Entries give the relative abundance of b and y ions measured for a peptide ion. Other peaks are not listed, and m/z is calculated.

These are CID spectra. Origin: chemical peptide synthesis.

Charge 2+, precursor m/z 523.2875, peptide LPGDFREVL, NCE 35
BEGIN PEAKS
466.7455 1000 <y8^2+>,
457.7402 190 <b8^2+>,
835.4308 153 <y7>,
663.3824 71 <y5>,
932.4836 58 <y8>,
383.1925 44 <b4>,
211.1441 26 <b2>,
914.4730 21 <b8>,
408.2060 13 <b7^2+>,
778.4094 13 <y6>,
516.3140 8 <y4>,
815.4046 8 <b7>,
418.2191 5 <y7^2+>,
686.3621 4 <b6>,
268.1656 3 <b3>,
231.1703 3 <y2>,
343.6847 1 <b6^2+>,
360.2129 1 <y3>,
530.2609 1 <b5>,
332.1949 1 <y5^2+>
END PEAKS

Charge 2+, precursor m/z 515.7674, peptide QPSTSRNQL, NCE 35
BEGIN PEAKS
450.2201 1000 <b8^2+>,
617.3365 643 <y5>,
386.1908 619 <b7^2+>,
403.2118 604 <y7^2+>,
530.3045 530 <y4>,
414.1983 327 <b4>,
374.2034 305 <y3>,
718.3842 281 <y6>,
359.6957 224 <y6^2+>,
260.1605 163 <y2>,
805.4163 145 <y7>,
329.1694 112 <b6^2+>,
657.3315 112 <b6>,
899.4330 75 <b8>,
902.4690 73 <y8>,
226.1186 69 <b2>,
771.3744 44 <b7>,
501.2303 43 <b5>,
313.1506 22 <b3>,
309.1719 21 <y5^2+>
END PEAKS

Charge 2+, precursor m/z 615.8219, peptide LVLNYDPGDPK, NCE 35
BEGIN PEAKS
987.4782 1000 <b9>,
1018.4840 894 <y9>,
513.2667 591 <y5>,
244.1656 551 <y2>,
905.4000 533 <y8>,
509.7456 489 <y9^2+>,
718.3770 401 <b6>,
791.3570 363 <y7>,
628.2937 346 <y6>,
213.1598 251 <b2>,
603.3501 180 <b5>,
440.2867 139 <b4>,
559.2798 93 <y10^2+>,
326.2438 93 <b3>,
872.4512 38 <b8>,
359.1925 24 <y3>,
416.2140 19 <y4>,
453.2036 12 <y8^2+>,
1117.5524 10 <y10>,
1084.5310 10 <b10>,
815.4298 7 <b7>,
396.1821 3 <y7^2+>,
257.1370 3 <y5^2+>
END PEAKS

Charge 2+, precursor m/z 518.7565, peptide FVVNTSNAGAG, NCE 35
BEGIN PEAKS
691.3005 1000 <y8>,
346.2125 639 <b3>,
476.2100 555 <y6>,
561.3031 505 <b5>,
890.4366 412 <b9>,
460.2554 279 <b4>,
577.2576 271 <y7>,
833.4152 270 <b8>,
389.1779 257 <y5>,
247.1441 253 <b2>,
648.3351 218 <b6>,
762.3781 162 <b7>,
275.1350 155 <y4>,
204.0979 102 <y3>,
889.4374 28 <y10>,
790.3690 14 <y9>,
147.0764 14 <y2>,
961.4738 8 <b10>
END PEAKS

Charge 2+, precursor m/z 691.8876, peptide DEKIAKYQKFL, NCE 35
BEGIN PEAKS
634.3741 1000 <y10^2+>,
626.3402 296 <b10^2+>,
1010.6033 130 <y8>,
569.8528 126 <y9^2+>,
1138.6982 67 <y9>,
557.2930 57 <b5>,
245.0768 34 <b2>,
373.1718 29 <b3>,
279.1501 20 <b5^2+>,
279.1703 20 <y2>,
535.3239 8 <y4>,
343.1976 4 <b6^2+>,
897.5193 4 <y7>,
826.4822 4 <y6>,
848.4512 4 <b7>,
1251.6732 3 <b10>,
486.2558 3 <b4>,
449.2633 2 <y7^2+>,
1104.6047 2 <b9>,
698.3872 1 <y5>,
424.7292 1 <b7^2+>,
976.5098 1 <b8>,
407.2653 1 <y3>,
1267.7408 1 <y10>
END PEAKS

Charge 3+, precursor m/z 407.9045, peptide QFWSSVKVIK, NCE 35
BEGIN PEAKS
380.7500 1000 <y7^2+>,
473.7896 694 <y8^2+>,
337.2340 213 <y6^2+>,
147.1128 70 <y1>,
276.1343 53 <b2>,
359.2653 52 <y3>,
547.3239 51 <y9^2+>,
538.3004 46 <b9^2+>,
586.4286 31 <y5>,
260.1969 29 <y2>,
487.3603 23 <y4>,
244.1838 21 <y4^2+>,
481.7584 17 <b8^2+>,
462.2136 8 <b3>,
673.4607 5 <y6>,
735.3461 4 <b6>,
636.2776 2 <b5>,
863.4410 2 <b7>,
962.5094 1 <b8>,
180.1363 1 <y3^2+>
END PEAKS

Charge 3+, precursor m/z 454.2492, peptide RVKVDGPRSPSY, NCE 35
BEGIN PEAKS
299.6872 1000 <b5^2+>,
590.3333 868 <b11^2+>,
763.3734 514 <y7>,
182.0812 476 <y1>,
598.3671 324 <b5>,
382.1903 202 <y7^2+>,
384.2718 194 <b3>,
483.3402 119 <b4>,
706.3519 100 <y6>,
498.2909 85 <b9^2+>,
366.1660 73 <y3>,
489.2380 65 <y9^2+>,
353.6796 54 <y6^2+>,
256.1768 51 <b2>,
546.8173 39 <b10^2+>,
328.1979 36 <b6^2+>,
655.3886 36 <b6>,
269.1132 34 <y2>,
242.1737 31 <b4^2+>,
878.4003 29 <y8>,
609.2991 19 <y5>,
553.2855 17 <y10^2+>,
305.1532 15 <y5^2+>,
376.7243 13 <b7^2+>,
454.7749 11 <b8^2+>,
602.8196 10 <y11^2+>,
752.4413 3 <b7>,
977.4687 2 <y9>,
1105.5636 1 <y10>
END PEAKS

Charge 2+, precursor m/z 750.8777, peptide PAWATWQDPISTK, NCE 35
BEGIN PEAKS
545.3293 1000 <y5>,
1075.5419 808 <y9>,
956.4261 725 <b8>,
974.4942 686 <y8>,
788.4149 469 <y7>,
660.3563 442 <y6>,
1146.5790 434 <y10>,
666.8328 404 <y11^2+>,
426.2136 285 <b4>,
713.3406 254 <b6>,
527.2612 240 <b5>,
841.3992 220 <b7>,
1166.5629 204 <b10>,
355.1765 180 <b3>,
1332.6583 159 <y11>,
335.1925 153 <y3>,
1253.5950 64 <b11>,
1354.6426 45 <b12>,
1403.6954 28 <y12>,
248.1605 27 <y2>,
538.2745 23 <y9^2+>,
702.3513 23 <y12^2+>,
448.2766 17 <y4>,
573.7931 9 <y10^2+>,
1053.4789 4 <b9>,
487.7507 1 <y8^2+>
END PEAKS

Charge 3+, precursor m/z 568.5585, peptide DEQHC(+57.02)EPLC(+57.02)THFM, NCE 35
BEGIN PEAKS
453.2040 1000 <y7^2+>,
695.2640 894 <y5>,
799.2675 545 <b6>,
448.6638 519 <b7^2+>,
505.2058 481 <b8^2+>,
905.4008 296 <y7>,
400.1374 262 <b6^2+>,
730.2994 253 <y11^2+>,
535.2333 228 <y4>,
585.2211 199 <b9^2+>,
777.8087 185 <b12^2+>,
808.3480 143 <y6>,
666.2701 136 <y10^2+>,
510.1943 105 <b4>,
348.1356 92 <y5^2+>,
245.0768 82 <b2>,
704.2744 72 <b11^2+>,
434.1856 61 <y3>,
297.1267 60 <y2>,
670.2250 55 <b5>,
1009.4044 48 <b8>,
268.1203 43 <y4^2+>,
597.7407 36 <y9^2+>,
517.7253 33 <y8^2+>,
373.1354 28 <b3>,
635.7450 27 <b10^2+>,
404.6777 20 <y6^2+>,
896.3203 18 <b7>,
794.8207 16 <y12^2+>,
335.6161 11 <b5^2+>,
1034.4434 4 <y8>,
255.6008 3 <b4^2+>,
1194.4740 1 <y9>,
1169.4351 1 <b9>
END PEAKS